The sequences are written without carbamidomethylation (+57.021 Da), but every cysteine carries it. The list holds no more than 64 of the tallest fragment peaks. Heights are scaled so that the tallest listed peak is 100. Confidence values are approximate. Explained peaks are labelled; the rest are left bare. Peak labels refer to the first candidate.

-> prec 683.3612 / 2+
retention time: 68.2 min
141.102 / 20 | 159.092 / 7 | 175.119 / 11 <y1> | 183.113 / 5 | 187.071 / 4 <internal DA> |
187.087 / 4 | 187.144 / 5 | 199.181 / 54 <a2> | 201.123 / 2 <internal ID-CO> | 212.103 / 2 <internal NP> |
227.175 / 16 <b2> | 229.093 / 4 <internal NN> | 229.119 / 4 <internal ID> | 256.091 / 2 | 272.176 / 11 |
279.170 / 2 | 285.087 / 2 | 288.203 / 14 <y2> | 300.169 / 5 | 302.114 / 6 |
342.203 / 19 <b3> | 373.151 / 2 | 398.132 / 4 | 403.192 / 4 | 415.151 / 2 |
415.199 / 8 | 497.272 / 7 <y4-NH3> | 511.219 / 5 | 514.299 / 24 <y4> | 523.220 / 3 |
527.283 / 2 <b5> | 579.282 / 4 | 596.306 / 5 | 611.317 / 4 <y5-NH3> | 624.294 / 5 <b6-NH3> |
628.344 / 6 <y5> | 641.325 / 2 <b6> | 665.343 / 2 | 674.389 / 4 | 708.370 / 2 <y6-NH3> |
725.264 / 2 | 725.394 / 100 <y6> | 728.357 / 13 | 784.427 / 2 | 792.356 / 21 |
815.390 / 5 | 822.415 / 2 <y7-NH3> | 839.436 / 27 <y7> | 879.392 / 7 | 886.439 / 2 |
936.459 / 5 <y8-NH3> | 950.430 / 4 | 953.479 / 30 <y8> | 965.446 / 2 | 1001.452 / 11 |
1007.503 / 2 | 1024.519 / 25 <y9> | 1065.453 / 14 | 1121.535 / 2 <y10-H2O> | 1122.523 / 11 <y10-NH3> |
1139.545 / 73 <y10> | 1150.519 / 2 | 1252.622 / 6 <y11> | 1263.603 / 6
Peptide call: IIDANNPNPELR
Chance of being right: 99%
Formula: C58H96N18O20 | Theoretical neutral mass: 1364.7048 Da | Error: +2.2 ppm | Share of listed intensity explained: 69% | Bonds covered: 10 of 11 | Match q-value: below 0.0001 | Species: Bdellovibrio bacteriovorus | Residues whose order the peaks leave open: P9-E10

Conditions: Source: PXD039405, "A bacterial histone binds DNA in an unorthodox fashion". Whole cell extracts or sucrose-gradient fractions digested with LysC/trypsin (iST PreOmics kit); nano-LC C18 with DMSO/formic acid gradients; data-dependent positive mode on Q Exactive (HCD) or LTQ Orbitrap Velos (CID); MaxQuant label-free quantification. Digested with trypsin. The peptide ions were fragmented by HCD.